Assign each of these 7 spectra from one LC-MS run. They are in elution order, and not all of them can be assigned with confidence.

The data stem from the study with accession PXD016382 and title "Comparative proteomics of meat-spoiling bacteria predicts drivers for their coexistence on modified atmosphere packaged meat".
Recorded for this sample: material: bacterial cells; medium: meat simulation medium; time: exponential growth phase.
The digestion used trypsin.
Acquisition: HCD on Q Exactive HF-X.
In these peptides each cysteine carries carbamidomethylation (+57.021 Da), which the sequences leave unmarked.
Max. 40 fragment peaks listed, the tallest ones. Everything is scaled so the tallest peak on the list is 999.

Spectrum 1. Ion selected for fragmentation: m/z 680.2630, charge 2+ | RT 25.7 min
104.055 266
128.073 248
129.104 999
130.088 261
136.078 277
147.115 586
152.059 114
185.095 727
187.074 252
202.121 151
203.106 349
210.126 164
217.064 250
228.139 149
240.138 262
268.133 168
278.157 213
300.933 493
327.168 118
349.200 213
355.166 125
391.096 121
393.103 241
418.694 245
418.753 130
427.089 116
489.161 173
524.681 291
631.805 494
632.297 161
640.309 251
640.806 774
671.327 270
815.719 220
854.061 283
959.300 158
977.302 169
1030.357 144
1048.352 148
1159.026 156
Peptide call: not identified

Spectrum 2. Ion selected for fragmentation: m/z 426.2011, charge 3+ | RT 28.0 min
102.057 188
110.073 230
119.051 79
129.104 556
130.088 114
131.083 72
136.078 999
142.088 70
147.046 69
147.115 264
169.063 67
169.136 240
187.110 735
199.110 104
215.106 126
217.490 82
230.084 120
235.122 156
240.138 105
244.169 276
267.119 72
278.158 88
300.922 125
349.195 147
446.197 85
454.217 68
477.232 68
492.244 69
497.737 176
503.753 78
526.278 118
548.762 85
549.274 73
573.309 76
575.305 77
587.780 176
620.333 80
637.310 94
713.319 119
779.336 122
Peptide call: none found

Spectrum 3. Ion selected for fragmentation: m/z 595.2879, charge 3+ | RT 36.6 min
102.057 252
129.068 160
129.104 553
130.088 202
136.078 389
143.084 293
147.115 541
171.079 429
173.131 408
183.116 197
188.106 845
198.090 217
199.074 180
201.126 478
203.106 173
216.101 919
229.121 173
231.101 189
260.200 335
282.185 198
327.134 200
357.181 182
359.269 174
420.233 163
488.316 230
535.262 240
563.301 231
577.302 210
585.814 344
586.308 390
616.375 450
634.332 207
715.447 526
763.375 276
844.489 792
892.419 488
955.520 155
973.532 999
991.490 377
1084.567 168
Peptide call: not identified

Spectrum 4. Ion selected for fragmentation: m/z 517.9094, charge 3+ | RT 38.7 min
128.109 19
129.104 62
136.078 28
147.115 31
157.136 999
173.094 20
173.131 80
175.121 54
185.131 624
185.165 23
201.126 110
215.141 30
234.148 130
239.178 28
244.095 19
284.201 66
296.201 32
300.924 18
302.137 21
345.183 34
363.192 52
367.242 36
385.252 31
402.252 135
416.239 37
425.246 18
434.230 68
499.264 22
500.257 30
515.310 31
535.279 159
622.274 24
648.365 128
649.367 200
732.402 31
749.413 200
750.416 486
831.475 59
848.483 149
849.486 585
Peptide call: none found

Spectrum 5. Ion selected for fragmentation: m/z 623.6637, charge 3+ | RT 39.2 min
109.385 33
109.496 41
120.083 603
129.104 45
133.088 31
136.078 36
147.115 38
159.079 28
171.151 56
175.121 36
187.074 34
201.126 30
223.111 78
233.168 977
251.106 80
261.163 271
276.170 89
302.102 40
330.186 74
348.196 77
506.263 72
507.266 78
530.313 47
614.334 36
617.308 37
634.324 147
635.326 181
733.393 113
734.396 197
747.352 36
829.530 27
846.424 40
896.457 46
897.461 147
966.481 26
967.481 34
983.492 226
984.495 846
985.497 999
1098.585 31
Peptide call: VVEMQSEAGAAGVVHGSLK
ID confidence: doubtful
Fragment ions:
109.385 33 ?
109.496 41 ?
120.083 603 ?
129.104 45 ?
133.088 31 ?
136.078 36 ?
147.115 38 y1
159.079 28 ?
171.151 56 a2
175.121 36 ?
187.074 34 ?
201.126 30 ?
223.111 78 ?
233.168 977 ?
251.106 80 ?
261.163 271 ?
276.170 89 ?
302.102 40 ?
330.186 74 ?
348.196 77 ?
506.263 72 ?
507.266 78 ?
530.313 47 ?
614.334 36 ?
617.308 37 ?
634.324 147 ?
635.326 181 ?
733.393 113 ?
734.396 197 ?
747.352 36 ?
829.530 27 ?
846.424 40 ?
896.457 46 ?
897.461 147 ?
966.481 26 ?
967.481 34 ?
983.492 226 ?
984.495 846 ?
985.497 999 ?
1098.585 31 ?

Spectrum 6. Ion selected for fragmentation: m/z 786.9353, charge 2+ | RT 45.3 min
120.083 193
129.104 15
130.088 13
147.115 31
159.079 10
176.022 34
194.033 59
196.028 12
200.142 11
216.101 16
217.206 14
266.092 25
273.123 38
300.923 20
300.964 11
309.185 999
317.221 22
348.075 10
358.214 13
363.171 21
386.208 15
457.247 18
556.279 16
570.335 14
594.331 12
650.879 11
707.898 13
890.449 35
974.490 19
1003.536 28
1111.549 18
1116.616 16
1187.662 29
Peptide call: NASIAVQVLPM[Oxidation]TANK
ID confidence: leaning
Fragment ions:
120.083 193 ?
129.104 15 y1-H2O
130.088 13 y1-NH3
147.115 31 y1
159.079 10 ?
176.022 34 ?
194.033 59 ?
196.028 12 ?
200.142 11 ?
216.101 16 ?
217.206 14 ?
266.092 25 ?
273.123 38 b3
300.923 20 ?
300.964 11 ?
309.185 999 ?
317.221 22 ?
348.075 10 ?
358.214 13 a4
363.171 21 ?
386.208 15 b4
457.247 18 b5
556.279 16 ?
570.335 14 ?
594.331 12 y11++
650.879 11 y12++
707.898 13 ?
890.449 35 ?
974.490 19 ?
1003.536 28 ?
1111.549 18 ?
1116.616 16 y10
1187.662 29 y11

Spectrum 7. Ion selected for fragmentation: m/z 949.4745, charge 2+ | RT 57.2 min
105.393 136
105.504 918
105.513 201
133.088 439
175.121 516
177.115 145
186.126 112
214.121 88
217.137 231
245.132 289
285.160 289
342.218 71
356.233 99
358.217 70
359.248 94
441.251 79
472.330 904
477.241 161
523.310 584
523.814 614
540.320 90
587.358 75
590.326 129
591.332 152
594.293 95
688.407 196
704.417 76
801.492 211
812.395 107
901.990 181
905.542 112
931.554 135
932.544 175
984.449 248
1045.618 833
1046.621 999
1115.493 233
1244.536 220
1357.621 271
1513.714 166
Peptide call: none found